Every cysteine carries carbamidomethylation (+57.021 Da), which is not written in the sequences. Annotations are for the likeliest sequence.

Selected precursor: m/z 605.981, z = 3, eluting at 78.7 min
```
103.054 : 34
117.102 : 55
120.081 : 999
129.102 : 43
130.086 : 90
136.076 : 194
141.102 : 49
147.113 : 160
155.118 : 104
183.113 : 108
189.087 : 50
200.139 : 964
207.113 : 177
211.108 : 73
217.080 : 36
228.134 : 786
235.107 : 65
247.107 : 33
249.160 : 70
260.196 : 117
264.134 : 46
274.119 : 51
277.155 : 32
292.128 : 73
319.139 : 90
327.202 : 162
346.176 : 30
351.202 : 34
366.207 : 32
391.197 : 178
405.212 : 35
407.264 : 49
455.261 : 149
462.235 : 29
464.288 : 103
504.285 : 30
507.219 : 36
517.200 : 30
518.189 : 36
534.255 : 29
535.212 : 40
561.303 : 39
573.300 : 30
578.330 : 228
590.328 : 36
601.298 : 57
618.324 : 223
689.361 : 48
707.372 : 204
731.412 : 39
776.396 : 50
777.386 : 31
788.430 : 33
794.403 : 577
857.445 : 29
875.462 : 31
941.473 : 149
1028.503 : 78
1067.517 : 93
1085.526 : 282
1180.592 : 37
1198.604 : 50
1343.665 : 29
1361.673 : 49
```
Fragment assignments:
147.113	y1
260.196	y2
407.264	y3
464.288	y4
578.330	y5
707.372	y6
794.403	y7
941.473	y8
1028.503	y9
1085.526	y10
1198.604	y11
1361.673	y12
228.134	b2
327.202	b3
455.261	b4
618.324	b5
731.412	b6
788.430	b7
875.462	b8
129.102	y1-H2O
130.086	y1-NH3
561.303	y5-NH3
689.361	y6-H2O
776.396	y7-H2O
462.235	y8-H2O(2+)
1067.517	y10-H2O
534.255	y10-H2O(2+)
1180.592	y11-H2O
1343.665	y12-H2O
211.108	b2-NH3
601.298	b5-NH3
857.445	b8-H2O
200.139	a2
590.328	a5
189.087	int. SE-CO
207.113	int. SF-CO
217.080	int. SE
235.107	int. SF
249.160	int. YL-CO
264.134	int. QY-CO
277.155	int. YL
292.128	int. QY
319.139	int. NGF
391.197	int. VQY
405.212	int. QYL
504.285	int. IVQY
120.081	imm F
136.076	imm Y
Sequences that fit:
1. NIVQYLGSFSENGFIK | secure, 99%
Modified residues: none | Calculated monoisotopic mass: 1814.9203 Da | Bonds covered: 14 of 15 | Protein: Mitogen-activated protein kinase kinase kinase 5 (MAP3K5, Q99683) | Protein's organism: Homo sapiens | Stretches of unproven order: N1-I2

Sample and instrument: The origin of the sample is Homo sapiens. The sample: tag: FLAG. Protease used: trypsin. Fragmented using HCD.